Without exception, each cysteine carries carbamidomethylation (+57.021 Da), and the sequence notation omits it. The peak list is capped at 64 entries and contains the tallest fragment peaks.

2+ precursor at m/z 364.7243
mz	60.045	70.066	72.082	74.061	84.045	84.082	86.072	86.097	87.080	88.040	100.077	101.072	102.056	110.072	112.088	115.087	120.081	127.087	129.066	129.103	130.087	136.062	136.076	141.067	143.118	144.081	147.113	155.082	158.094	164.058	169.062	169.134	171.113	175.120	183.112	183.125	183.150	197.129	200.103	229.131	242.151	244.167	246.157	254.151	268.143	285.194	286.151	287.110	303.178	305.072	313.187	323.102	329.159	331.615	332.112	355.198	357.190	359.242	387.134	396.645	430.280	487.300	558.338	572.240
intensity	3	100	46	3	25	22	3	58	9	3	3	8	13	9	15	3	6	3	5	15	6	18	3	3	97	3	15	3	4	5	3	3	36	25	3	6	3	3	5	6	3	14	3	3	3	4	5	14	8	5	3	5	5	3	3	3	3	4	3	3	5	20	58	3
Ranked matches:
1. AVAGAIAR | confident
Calculated mass: 727.4341 Da; Mass error: -0.0 ppm; Taxon: Homo sapiens
What each peak is:
143.12  a2
86.10  imm L/I
558.34  y6
72.08  imm V
171.11  b2
175.12  y1
487.30  y5
112.09  imm R-NH3
101.07  internal AG-CO
229.13  y2-NH3
129.07  internal AG
200.10  internal AGA
430.28  y4
158.09  y1-NH3
359.24  y3
242.15  b3
246.16  y2
313.19  internal AGAI

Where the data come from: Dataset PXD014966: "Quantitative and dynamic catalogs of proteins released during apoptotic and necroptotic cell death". The sample comes from Homo sapiens. Conditions of this sample: time: 7 h; method: label-free. Proteolysis: trypsin. Fragmentation technique: HCD.